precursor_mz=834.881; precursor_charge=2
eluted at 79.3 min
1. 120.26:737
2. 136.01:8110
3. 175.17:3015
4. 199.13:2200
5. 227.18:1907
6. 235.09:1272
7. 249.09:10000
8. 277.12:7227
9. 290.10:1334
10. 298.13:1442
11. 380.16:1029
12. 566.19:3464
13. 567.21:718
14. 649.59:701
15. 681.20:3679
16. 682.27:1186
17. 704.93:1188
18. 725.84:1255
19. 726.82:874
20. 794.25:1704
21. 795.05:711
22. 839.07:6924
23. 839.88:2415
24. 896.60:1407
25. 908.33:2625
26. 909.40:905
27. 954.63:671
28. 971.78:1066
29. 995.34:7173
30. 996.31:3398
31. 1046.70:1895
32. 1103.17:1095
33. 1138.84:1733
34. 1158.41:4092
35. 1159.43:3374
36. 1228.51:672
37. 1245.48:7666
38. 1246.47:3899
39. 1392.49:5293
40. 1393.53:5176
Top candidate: YLFSYSNIDFEDR
Confidence: confident
Formula: C77H105N17O25
Share of listed intensity explained: 67%
Bond coverage: 10 of 12
Order not shown by the fragments: Y1-L2, F10-E11
Assignments: 175.17 [y1], 290.10 [y2], 566.19 [y4], 681.20 [y5], 794.25 [y6], 908.33 [y7], 995.34 [y8], 1158.41 [y9], 1245.48 [y10], 1392.49 [y11], 277.12 [b2], 1228.51 [y10-NH3], 249.09 [a2], 567.21 [y4 iso1], 682.27 [y5 iso1], 795.05 [y6 iso1], 909.40 [y7 iso1], 996.31 [y8 iso1], 1159.43 [y9 iso1], 1246.47 [y10 iso1], 1393.53 [y11 iso1]

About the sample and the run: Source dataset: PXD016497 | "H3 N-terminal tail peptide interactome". Material from Xenopus laevis was analysed. Sample details: material: egg extract; extract: biotinylated H3.3 N-terminal tail peptide pull-down, streptavidin beads. Proteolysis: trypsin. Instrument and fragmentation method: Orbitrap Fusion, HCD. MS2 resolution: low (0.5 m/z tolerance).